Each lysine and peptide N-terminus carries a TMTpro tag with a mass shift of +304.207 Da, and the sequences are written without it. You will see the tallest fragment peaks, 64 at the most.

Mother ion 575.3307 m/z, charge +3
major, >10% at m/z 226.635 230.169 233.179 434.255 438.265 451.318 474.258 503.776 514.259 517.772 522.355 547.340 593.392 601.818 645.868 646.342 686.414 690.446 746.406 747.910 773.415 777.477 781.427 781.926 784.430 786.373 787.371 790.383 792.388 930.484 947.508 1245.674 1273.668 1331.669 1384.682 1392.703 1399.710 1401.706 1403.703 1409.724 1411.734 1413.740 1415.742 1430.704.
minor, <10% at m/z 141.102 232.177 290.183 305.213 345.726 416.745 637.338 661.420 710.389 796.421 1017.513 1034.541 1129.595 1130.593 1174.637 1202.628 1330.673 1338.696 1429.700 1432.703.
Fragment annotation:
* 451.32 = y1
* 522.36 = y2
* 593.39 = y3
* 690.45 = y4
* 345.73 = y4(2+)
* 777.48 = y5
* 645.87 = y9(2+)
* 434.26 = b1
* 547.34 = b2
* 416.75 = b4(2+)
* 947.51 = b5
* 474.26 = b5(2+)
* 1034.54 = b6
* 517.77 = b6(2+)
* 1202.63 = b8
* 601.82 = b8(2+)
* 1273.67 = b9
* 637.34 = b9(2+)
* 686.41 = b3-NH3
* 930.48 = b5-NH3
* 1017.51 = b6-NH3
* 1174.64 = a8
* 1245.67 = a9
* 514.26 = internal LRED
* 305.21 = cleaved tag
First choice: ELREDSPAAK
Est. probability: 99%
Formula: C62[13C]14H128N16[15N]4O24; Precursor error: -3.4 ppm; Intensity explained: 37%; Neutral mass: 1722.970 Da

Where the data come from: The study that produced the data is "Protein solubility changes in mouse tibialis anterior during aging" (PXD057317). The sample comes from Mus musculus. Sample details: material: tibialis anterior muscle; fraction: 54. Digested with trypsin. Spectra were recorded on Orbitrap Exploris 480 using HCD fragmentation.